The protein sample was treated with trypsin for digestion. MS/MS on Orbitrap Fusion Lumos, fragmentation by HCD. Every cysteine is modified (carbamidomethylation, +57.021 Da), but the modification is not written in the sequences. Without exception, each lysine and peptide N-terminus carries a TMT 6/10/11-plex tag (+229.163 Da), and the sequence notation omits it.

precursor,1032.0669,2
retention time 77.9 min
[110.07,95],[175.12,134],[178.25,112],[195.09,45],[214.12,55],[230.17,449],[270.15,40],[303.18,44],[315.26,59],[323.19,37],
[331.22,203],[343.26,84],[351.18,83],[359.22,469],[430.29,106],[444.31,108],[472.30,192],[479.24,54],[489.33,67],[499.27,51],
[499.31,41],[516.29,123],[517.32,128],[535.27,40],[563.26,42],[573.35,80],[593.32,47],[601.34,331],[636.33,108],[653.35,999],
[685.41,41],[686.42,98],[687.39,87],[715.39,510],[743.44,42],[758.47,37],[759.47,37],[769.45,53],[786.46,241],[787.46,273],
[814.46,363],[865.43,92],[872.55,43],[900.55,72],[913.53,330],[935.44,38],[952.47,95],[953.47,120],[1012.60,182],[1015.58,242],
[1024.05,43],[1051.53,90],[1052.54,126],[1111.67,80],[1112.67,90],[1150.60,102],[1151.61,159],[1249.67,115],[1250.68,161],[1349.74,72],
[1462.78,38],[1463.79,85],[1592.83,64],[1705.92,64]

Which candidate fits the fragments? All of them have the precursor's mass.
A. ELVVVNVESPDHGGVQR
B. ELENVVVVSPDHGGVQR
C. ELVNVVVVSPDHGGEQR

B. The b and y ion matches total 9 for A, 18 for B and 5 for C.

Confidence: 99%
Marked peaks:
y1 175.12
y2 303.18
y5 516.29
y6 653.35
y8 865.43
y9 952.47
y10 1051.53
y11 1150.60
y12 1249.67
y14 1462.78
b1 359.22
b2 472.30
b3 601.34
b4 715.39
b5 814.46
b6 913.53
b7 1012.60
b8 1111.67
y5-NH3 499.27
y6-NH3 636.33
y9-NH3 935.44
a1 331.22
a2 444.31
a3 573.35
a4 687.39
a5 786.46
internal HG 195.09
internal NV 214.12
internal HGGV 351.18
internal PDHGGV 563.26
immonium H 110.07
cleaved tag 230.17
b8+i 1112.67
y12+i 1250.68